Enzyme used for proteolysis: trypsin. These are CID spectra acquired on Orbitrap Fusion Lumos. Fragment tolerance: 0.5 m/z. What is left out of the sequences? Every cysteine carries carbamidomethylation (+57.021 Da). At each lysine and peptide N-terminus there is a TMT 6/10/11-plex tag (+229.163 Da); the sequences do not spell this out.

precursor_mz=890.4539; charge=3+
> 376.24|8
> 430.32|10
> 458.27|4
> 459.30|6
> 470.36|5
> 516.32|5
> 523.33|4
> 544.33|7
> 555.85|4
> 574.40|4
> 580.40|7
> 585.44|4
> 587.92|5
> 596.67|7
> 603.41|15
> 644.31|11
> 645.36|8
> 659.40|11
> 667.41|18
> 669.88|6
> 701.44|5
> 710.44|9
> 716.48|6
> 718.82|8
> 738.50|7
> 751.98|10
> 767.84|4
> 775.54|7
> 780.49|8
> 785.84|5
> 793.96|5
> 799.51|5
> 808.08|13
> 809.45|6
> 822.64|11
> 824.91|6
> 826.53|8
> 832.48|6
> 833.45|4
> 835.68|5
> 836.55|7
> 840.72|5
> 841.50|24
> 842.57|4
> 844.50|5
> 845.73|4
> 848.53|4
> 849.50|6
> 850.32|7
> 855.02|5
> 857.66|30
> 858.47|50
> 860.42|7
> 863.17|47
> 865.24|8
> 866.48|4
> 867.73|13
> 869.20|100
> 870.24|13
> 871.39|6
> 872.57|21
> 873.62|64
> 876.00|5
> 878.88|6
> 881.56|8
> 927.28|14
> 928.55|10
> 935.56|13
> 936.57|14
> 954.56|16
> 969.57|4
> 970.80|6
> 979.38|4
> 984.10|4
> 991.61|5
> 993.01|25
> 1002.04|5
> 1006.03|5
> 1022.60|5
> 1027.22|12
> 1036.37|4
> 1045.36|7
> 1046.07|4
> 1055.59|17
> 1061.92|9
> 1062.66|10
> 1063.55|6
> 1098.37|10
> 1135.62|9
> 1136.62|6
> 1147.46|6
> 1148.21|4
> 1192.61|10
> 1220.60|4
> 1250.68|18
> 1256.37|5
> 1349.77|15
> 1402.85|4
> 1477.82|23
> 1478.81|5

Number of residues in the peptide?
Number of residues: 20.

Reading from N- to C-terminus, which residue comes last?
The residue is lysine (K).

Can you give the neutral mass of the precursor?
2668.340 Da, i.e. (m/z − 1.00728) × 3.

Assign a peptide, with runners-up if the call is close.
AQDDYISLDVQHTSSISGM(+15.99)K
Chance of being right: 0.99
Close rivals: n/a

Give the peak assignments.
858.47 -> b13 2+, 993.01 -> b16-H2O 2+, 1477.82 -> b11, 667.41 -> y4, 1250.68 -> b9, 1055.59 -> y8, 954.56 -> y7, 1349.77 -> b10, 936.57 -> y7-H2O or b15-H2O 2+, 808.08 -> b12 2+, 935.56 -> b6, 867.73 -> y6 or y14 2+, 659.40 -> b4, 1192.61 -> y9, 1135.62 -> b8, 710.44 -> y11 2+, 376.24 -> y1, 780.49 -> y5, 580.40 -> y3, 544.33 -> b3, 1136.62 -> b8 M+1, 1478.81 -> b11 M+1, 1022.60 -> b7, 1002.04 -> b16 2+, 523.33 -> y2